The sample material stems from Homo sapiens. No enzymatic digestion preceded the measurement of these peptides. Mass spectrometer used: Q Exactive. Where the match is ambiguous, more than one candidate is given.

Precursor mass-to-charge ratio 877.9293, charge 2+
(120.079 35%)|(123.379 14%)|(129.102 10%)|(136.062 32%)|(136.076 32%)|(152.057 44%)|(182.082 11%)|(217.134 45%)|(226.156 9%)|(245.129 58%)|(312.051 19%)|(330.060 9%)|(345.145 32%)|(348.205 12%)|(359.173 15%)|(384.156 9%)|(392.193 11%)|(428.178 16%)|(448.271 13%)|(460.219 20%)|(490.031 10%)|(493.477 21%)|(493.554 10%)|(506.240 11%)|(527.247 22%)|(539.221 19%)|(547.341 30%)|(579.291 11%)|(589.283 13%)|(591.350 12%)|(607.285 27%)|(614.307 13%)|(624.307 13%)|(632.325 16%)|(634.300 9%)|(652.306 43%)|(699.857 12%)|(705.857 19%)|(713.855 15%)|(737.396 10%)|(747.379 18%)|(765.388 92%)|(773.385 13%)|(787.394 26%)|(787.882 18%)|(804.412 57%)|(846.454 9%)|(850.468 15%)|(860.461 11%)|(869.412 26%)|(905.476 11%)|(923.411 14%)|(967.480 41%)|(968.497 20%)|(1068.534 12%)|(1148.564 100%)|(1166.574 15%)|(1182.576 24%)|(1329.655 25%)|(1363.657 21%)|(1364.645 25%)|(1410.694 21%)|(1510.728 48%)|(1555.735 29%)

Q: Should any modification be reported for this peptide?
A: None to report.

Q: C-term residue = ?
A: Y, tyrosine.

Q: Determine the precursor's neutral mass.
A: M = (m/z − 1.00728) × 2 = 1753.844 Da.

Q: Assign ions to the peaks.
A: {"y1": 182.082, "y2": 345.145, "y7": 923.411, "y9": 1148.564, "y11": 1363.657, "y12": 1510.728, "b2": 245.129, "b3": 392.193, "b4": 506.240, "b5": 607.285, "b12": 1410.694, "b12 2+": 705.857, "b13 2+": 787.394, "b5-H2O": 589.283, "a2": 217.134, "a5": 579.291, "prec-NH3 2+": 869.412, "internal PFN": 359.173, "internal GYY": 384.156, "internal PFNT": 460.219, "immonium F": 120.079, "immonium Y": 136.076}

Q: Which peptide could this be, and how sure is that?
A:
- FPFNTPKTKEGYYY: 0.99

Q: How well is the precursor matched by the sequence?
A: Taking 877.9249 as the calculated m/z, the error equals +5.1 ppm.

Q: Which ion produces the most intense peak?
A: The ion y9 gives the peak at m/z 1148.564; it corresponds to the last 9 residues (PKTKEGYYY), charge 1+.